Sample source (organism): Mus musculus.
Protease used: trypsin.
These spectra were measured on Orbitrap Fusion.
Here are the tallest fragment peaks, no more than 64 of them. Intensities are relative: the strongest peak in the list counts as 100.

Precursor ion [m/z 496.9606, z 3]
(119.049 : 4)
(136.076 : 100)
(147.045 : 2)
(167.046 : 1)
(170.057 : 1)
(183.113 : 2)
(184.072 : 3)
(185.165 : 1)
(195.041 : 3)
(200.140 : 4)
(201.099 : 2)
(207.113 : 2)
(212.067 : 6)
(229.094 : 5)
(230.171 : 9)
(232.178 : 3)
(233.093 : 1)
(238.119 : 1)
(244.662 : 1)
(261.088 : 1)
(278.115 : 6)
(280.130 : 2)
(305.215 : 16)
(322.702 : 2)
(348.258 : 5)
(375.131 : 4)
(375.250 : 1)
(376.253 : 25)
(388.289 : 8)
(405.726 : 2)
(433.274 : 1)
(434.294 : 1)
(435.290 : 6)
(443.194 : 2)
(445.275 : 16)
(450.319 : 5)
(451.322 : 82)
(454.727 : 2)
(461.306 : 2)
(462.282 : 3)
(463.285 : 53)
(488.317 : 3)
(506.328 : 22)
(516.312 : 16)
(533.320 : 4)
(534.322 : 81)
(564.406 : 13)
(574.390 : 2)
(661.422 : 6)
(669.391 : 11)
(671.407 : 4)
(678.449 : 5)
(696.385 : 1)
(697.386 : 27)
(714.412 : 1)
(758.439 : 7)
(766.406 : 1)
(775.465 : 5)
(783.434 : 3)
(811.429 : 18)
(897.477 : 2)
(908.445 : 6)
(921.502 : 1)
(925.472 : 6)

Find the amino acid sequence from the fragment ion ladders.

Converting the precursor at m/z 496.9606 (3+) to neutral mass gives 1487.860 Da.

y fragments, read from the C-terminus, starting with one water and one proton (19.018):
y1 451.322: +432.304 = K(+304.21)
y2 564.406: +113.084 = L/I
y3 678.449: +114.043 = N
Subtract the last y ion from the whole peptide (MH+): 810.42 = a gap of unknown composition

The b ladder begins at 1.007 (a proton) and is read from the N-terminus:
b1 376.253: +375.246 = A with the terminal +304.21
b2 463.285: +87.032 = S
b3 534.322: +71.037 = A
b4 697.386: +163.064 = Y
b5 811.429: +114.043 = N
b6 925.472: +114.043 = N
The gap from the last b ion to the whole peptide (MH+, less water) is 545.38, which corresponds to maybe K(+304.21) + L/I; order not shown

Result: (+304.21)-ASAYNNLK(+304.21), 1487.859 Da (calculated). The masses do not tell L from I, so that choice is not read from the ladders.

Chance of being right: 99%
Matched peaks:
451.322 y1
564.406 y2
678.449 y3
376.253 b1
463.285 b2
534.322 b3
697.386 b4
811.429 b5
925.472 b6
434.294 y1-NH3
661.422 y3-NH3
775.465 y4-NH3
445.275 b2-H2O
516.312 b3-H2O
908.445 b6-NH3
348.258 a1
435.290 a2
506.328 a3
669.391 a4
783.434 a5
897.477 a6
201.099 int NN-CO
229.094 int NN
278.115 int YN
136.076 imm Y
305.215 cleaved tag